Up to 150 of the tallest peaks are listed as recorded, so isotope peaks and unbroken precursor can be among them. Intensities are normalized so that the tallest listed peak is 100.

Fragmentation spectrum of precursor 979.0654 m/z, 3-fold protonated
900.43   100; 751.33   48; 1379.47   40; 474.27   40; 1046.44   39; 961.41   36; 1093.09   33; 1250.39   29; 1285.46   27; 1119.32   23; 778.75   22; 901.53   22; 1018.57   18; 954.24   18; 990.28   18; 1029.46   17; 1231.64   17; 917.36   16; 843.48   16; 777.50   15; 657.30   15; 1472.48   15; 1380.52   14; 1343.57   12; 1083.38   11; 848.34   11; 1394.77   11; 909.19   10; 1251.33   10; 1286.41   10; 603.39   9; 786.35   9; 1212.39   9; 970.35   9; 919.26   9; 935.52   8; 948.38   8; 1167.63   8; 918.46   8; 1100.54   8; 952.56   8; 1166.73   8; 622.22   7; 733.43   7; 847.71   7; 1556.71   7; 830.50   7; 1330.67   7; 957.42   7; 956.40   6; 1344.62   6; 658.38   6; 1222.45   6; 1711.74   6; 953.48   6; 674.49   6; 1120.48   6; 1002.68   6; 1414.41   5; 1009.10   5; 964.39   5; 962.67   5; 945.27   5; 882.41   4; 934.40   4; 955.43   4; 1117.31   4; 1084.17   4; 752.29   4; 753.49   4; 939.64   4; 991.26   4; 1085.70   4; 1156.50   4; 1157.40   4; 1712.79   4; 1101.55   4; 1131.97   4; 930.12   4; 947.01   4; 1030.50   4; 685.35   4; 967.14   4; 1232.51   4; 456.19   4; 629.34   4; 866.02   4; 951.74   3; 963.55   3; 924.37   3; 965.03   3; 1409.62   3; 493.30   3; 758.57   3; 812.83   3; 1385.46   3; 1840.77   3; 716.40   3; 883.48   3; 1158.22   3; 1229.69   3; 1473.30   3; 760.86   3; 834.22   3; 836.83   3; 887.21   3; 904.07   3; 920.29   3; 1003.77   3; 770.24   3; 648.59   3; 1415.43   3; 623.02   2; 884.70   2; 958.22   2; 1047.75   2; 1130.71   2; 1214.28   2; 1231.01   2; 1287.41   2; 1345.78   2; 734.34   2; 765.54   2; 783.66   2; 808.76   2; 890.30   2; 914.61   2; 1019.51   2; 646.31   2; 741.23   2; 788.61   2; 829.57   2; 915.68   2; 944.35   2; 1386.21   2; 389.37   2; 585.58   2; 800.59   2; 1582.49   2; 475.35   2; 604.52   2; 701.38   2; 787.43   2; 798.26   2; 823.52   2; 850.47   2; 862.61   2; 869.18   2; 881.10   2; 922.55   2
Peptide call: SEFEEEPAAEMEPETEAEPEAEPTQE
How sure: 0.99
Also possible: none
Monoisotopic mass: 2934.1761 Da; Share of listed intensity explained: 48%; Backbone bonds with an ion: 15 of 25; Protein match: Transcription termination/antitermination protein NusA (nusA, Q8A2A2); Organism: Bacteroides thetaiotaomicron; Neutral mass: 2934.174 Da; Order not fixed by the main ion series: S1-E4, P13-E16, P19-A21, P23-Q25
Fragment matches: y4 = 474.27, y5 = 603.39, y8 = 900.43, y9 = 1029.46, y10 = 1100.54, y14 = 1556.71, b4 = 493.30, b5 = 622.22, b6 = 751.33, b7 = 848.34, b8 = 919.26, b9 = 990.28, b10 = 1119.32, b11 = 1250.39, b12 = 1379.47, b17(2+) = 954.24, b18(2+) = 1018.57, b22(2+) = 1231.64, b25(2+) = 1394.77, y4-H2O = 456.19, y6-NH3 = 657.30, y7-NH3 = 786.35, y8-H2O = 882.41, y10-NH3 = 1083.38, y11-NH3 = 1212.39, y4 M+1 = 475.35, y5 M+1 = 604.52, b5 M+1 = 623.02, y6-NH3 M+1 = 658.38, b6 M+1 = 752.29, y7-NH3 M+1 = 787.43, y8-H2O M+1 = 883.48, y8 M+1 = 901.53, b8 M+1 = 920.29, b9 M+1 = 991.26, y9 M+1 = 1030.50, y10 M+1 = 1101.55, b10 M+1 = 1120.48, b11 M+1 = 1251.33, b12 M+1 = 1380.52

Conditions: The sample derives from Bacteroides thetaiotaomicron. Digestion: trypsin. MS/MS acquired on LTQ Orbitrap Classic. Low-resolution MS/MS; allow 0.5 m/z on fragment masses.